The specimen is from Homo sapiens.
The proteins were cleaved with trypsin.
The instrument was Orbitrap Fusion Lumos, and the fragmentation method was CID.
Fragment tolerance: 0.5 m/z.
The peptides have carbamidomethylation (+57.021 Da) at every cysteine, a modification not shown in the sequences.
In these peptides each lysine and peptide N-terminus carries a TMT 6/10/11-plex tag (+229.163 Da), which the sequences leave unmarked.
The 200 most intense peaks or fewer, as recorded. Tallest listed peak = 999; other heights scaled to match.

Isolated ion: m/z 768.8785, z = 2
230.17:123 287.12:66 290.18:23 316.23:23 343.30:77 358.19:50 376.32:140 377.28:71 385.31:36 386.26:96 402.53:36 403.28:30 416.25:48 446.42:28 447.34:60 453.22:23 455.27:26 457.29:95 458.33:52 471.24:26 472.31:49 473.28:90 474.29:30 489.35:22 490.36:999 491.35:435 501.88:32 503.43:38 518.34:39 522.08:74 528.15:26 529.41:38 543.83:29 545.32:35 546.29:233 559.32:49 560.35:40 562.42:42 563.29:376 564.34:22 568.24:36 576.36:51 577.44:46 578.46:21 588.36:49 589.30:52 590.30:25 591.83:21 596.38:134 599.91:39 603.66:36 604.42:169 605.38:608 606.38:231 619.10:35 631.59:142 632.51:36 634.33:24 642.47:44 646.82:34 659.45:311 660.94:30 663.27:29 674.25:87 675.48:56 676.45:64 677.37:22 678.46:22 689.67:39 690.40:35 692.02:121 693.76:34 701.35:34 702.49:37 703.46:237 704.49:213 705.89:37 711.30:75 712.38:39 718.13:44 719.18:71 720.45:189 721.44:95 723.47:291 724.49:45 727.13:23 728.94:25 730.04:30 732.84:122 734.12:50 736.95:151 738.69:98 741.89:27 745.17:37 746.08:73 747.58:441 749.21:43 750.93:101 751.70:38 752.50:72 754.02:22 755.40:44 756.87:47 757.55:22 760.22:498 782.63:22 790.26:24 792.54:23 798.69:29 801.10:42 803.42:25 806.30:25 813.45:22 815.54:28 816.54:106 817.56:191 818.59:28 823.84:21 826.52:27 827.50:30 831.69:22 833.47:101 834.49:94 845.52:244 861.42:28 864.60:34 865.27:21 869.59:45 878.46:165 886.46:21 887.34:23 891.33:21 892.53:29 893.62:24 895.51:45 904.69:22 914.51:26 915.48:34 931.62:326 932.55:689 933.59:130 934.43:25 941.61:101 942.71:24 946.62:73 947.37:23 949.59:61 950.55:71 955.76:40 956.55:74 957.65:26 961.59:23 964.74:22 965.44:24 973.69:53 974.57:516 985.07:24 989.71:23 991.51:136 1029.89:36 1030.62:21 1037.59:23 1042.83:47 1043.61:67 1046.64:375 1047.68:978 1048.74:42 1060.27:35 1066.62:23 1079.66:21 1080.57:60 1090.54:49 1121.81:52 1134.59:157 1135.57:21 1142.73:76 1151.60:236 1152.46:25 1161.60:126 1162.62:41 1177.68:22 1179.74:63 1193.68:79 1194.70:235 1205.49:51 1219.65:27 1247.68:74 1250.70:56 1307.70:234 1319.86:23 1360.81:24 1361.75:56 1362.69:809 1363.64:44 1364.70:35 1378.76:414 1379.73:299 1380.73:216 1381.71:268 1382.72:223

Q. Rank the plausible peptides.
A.
#1 GVCIWECIDR: 99%

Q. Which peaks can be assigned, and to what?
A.
1362.69 → b9
974.57 → b6
760.22 → precursor-18^2
563.29 → y4
659.45 → b4
845.52 → b5
1151.60 → y8
546.29 → b3 or y4-17
817.56 → a5
878.46 → y6
1134.59 → b7
991.51 → y7
386.26 → b2 or y3-17
1247.68 → b8
956.55 → b6-18
1250.70 → y9
1363.64 → b9+i
518.34 → a3
385.31 → y3-18
545.32 → y4-18
403.28 → y3
827.50 → b5-18
861.42 → y6-17
957.65 → b6-18+i
1152.46 → y8+i
290.18 → y2
564.34 → y4+i
1135.57 → b7+i

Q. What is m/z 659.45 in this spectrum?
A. m/z 659.45 corresponds to b4, i.e. the first 4 residues (GVCI), charge 1+.

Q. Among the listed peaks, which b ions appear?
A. b4, b5, b6, b7, b8 and b9.